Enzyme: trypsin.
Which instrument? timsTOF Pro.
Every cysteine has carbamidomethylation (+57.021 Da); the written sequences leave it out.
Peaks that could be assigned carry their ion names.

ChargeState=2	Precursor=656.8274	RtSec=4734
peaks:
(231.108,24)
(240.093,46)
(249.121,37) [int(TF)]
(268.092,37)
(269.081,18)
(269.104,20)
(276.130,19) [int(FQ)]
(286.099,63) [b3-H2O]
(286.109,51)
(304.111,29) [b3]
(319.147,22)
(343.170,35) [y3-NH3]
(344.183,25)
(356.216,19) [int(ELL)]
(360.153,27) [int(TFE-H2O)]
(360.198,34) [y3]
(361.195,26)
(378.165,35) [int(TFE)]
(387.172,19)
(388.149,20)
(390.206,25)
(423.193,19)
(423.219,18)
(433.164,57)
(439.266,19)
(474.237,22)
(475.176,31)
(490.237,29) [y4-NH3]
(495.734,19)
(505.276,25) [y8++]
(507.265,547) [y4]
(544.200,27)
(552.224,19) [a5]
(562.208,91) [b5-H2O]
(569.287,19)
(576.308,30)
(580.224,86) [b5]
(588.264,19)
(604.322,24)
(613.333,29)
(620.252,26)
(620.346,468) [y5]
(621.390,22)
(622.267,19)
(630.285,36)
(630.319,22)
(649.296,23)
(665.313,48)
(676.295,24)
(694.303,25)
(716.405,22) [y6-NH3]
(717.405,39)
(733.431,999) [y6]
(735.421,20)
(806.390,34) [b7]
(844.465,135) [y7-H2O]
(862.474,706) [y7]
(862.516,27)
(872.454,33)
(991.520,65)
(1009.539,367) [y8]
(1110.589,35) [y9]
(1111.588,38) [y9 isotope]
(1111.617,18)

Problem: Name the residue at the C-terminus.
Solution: R = arginine.

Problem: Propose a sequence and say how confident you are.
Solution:
* DSTFELLFQGR (0.99)

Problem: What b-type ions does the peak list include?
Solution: b3, b5 and b7.